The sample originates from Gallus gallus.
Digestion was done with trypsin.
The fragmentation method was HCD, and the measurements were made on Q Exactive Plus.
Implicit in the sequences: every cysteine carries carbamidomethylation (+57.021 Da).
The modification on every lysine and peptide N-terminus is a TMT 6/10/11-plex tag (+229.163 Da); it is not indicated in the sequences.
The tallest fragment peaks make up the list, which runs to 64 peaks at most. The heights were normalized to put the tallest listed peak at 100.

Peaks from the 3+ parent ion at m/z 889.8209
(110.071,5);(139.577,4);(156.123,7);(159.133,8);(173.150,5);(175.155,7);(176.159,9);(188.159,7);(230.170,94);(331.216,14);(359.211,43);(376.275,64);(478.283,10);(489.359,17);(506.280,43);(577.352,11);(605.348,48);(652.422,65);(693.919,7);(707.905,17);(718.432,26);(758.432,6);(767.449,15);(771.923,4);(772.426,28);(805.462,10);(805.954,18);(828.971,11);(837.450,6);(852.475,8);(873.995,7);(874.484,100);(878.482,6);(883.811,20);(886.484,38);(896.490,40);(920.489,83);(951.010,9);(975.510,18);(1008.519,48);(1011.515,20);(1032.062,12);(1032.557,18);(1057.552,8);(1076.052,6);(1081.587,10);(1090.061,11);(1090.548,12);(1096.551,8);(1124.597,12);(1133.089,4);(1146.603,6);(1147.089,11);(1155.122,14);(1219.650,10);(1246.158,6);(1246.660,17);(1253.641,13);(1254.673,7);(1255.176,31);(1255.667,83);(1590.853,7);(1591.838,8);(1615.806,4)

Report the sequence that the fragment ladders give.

The precursor appears at m/z 889.8209 with charge 3+; its neutral mass is 2666.441 Da.

With water plus a proton (19.018) as the starting point, the y ladder from the C-terminus reads:
y1 376.275: +357.257 = K(+229.16)
y2 489.359: +113.084 = L/I
y3 652.422: +163.063 = Y
y4 767.449: +115.027 = D
y5 896.490: +129.041 = E
y6 1011.515: +115.025 = D
y7 1124.597: +113.082 = L/I
y8 1253.641: +129.044 = E
Spacing between the final y ion and MH+: 1413.81 = residues left unassigned

b ions, from the N-terminus, starting at a proton (1.007):
b1 359.211: +358.204 = E with the terminal +229.16
b2 506.280: +147.069 = F
b3 605.348: +99.068 = V
b4 718.432: +113.084 = L/I
b5 805.462: +87.030 = S
b6 920.489: +115.027 = D
b7 1057.552: +137.063 = H

Across the two ladders, b 1057.552 to the complement of y 1253.641: 357.26 = K(+229.16)

The matched peptide reads EFVISDHKELDEDYIK and has a calculated mass of 2666.441 Da. The ladders do not distinguish L from I.

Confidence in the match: 99%
Fragment ions: 874.484 -> y10(2+), 230.170 -> whole tag, 920.489 -> b6, 652.422 -> y3, 376.275 -> y1, 605.348 -> b3, 1008.519 -> b13(2+), 506.280 -> b2, 359.211 -> b1, 896.490 -> y5, 886.484 -> b11(2+), 772.426 -> b9(2+), 718.432 -> b4, 883.811 -> parent-H2O(3+), 1011.515 -> y6, 805.954 -> y9(2+), 975.510 -> y12(2+), 1032.557 -> y13(2+) M+1, 489.359 -> y2, 707.905 -> b8(2+), 767.449 -> y4, 331.216 -> a1, 1155.122 -> y15(2+), 1253.641 -> y8, 1124.597 -> y7, 1032.062 -> y13(2+), 828.971 -> b10(2+), 577.352 -> a3, 1081.587 -> y14(2+), 805.462 -> b5, 478.283 -> a2, 951.010 -> b12(2+), 1057.552 -> b7, 878.482 -> y5-H2O, 110.071 -> Imm-H